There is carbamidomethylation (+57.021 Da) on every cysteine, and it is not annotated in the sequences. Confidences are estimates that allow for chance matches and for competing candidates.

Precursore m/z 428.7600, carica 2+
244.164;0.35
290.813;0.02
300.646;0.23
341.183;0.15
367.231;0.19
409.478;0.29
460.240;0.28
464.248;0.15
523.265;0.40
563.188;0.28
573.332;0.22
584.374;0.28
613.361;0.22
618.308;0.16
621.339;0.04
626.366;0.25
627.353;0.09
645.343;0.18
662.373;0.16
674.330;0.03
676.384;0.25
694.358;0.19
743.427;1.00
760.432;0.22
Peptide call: LGIITDPK (98%)
Modified residues: none | Calculated monoisotopic mass: 855.5066 Da | Error: -1.3 ppm | Intensity explained: 39% | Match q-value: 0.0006 | Organism: Flavobacterium johnsoniae | Observed mass: 855.505 Da
Marked peaks:
mz,ion
244.164,y2
460.240,y4
573.332,y5
743.427,y7
613.361,b6
341.183,y3-H2O

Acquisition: The sample derives from Flavobacterium johnsoniae. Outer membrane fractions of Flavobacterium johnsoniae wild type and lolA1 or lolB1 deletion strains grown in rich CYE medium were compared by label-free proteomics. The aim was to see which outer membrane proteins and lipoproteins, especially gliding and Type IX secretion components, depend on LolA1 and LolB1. Proteins were subjected to digestion with trypsin. MS used: timsTOF Pro.